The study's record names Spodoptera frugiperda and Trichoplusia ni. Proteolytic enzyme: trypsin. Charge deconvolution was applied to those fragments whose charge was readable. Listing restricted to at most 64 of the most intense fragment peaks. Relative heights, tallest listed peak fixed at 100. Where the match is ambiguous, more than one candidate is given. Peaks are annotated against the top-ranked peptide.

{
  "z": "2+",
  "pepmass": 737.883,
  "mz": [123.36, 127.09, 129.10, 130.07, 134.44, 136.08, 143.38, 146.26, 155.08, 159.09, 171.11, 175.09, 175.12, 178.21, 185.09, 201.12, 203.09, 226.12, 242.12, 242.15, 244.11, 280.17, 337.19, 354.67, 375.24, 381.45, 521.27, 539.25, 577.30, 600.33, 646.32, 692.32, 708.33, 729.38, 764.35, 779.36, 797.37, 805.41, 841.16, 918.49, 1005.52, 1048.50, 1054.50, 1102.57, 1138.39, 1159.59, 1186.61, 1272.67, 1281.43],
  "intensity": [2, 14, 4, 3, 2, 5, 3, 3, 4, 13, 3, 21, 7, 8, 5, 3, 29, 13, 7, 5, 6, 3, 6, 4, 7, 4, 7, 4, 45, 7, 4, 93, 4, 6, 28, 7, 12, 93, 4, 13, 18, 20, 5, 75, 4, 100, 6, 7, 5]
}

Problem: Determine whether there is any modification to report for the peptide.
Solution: Yes, namely deamidation on N9.

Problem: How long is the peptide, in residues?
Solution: It has 14 residues.

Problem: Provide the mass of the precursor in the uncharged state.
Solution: 1473.751 Da, which is the difference m/z − 1.00728 multiplied by 2.

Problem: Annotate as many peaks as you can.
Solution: 1159.59: y11 | 805.41: y7 | 692.32: y6 | 1102.57: y10 | 577.30: y5 | 203.09: b2 | 175.09: a2 | 1005.52: y9 | 127.09: int GP-CO | 918.49: y8 | 1272.67: y12 | 175.12: y1 | 375.24: y3 | 242.12: int GPS | 729.38: prec-NH3²⁺ | 185.09: int PS | 155.08: int GP | 201.12: int SI | 171.11: int IG

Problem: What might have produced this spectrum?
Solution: AMIGPSILN[Deamidated]SDLSR
Assignment confidence: almost certain
Other contenders: nothing close

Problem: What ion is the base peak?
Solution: Assignment for m/z 1159.59: y11, i.e. the last 11 residues (GPSILNSDLSR), charge 1+.